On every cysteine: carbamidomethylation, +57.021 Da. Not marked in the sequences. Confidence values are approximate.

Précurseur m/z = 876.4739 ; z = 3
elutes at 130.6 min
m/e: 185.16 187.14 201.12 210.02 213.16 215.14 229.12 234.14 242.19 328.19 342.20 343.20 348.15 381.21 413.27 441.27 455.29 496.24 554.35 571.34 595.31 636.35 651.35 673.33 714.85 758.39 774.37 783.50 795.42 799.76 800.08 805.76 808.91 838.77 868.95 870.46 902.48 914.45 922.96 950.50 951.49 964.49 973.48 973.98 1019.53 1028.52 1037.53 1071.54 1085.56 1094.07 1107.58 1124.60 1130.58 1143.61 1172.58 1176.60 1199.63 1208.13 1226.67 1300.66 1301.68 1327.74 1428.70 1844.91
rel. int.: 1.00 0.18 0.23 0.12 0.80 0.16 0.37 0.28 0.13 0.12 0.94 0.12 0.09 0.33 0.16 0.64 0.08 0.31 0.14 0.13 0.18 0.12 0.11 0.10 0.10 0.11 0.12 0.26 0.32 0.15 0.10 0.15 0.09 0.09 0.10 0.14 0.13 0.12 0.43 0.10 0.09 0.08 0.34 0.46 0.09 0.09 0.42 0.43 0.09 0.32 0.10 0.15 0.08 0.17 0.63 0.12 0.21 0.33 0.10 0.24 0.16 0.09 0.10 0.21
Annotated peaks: y2 = 234.14; y3 = 381.21; y4 = 496.24; y5 = 595.31; y7 = 795.42; y9 = 1071.54; y10 = 1172.58; y11 = 1300.66; y13^2+ = 758.39; y14^2+ = 808.91; y16 = 1844.91; y16^2+ = 922.96; y17^2+ = 973.48; y18^2+ = 1037.53; y19^2+ = 1094.07; y20^2+ = 1143.61; y21^2+ = 1208.13; y21^3+ = 805.76; y22^3+ = 838.77; b2 = 213.16; b3 = 342.20; b4 = 441.27; b5 = 554.35; b7 = 783.50; b12 = 1327.74; y16-NH3^2+ = 914.45; y18-H2O^2+ = 1028.52; y19-NH3^2+ = 1085.56; a2 = 185.16; a4 = 413.27; prec-H2O^3+ = 870.46; internal-SL = 201.12; internal-VE = 229.12; internal-IK = 242.19; internal-VEV = 328.19; internal-PMTSQK = 673.33; y17^2+ isotope = 973.98
Candidates, best first:
#1 LVEVIKTPMTSQKTFESLVDFSK [0.99]
Mods: none
Elemental formula: C119H195N27O37S
Precursor mass error: +2.7 ppm
Share of listed intensity explained: 78%
Source protein: Hydroxyacyl-coenzyme A dehydrogenase, mitochondrial (HADH, Q16836)
Residues: 180-202
Neutral mass: 2626.400 Da

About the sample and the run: The study covers Homo sapiens and Mus musculus. The protease here was trypsin. Spectra from Q Exactive.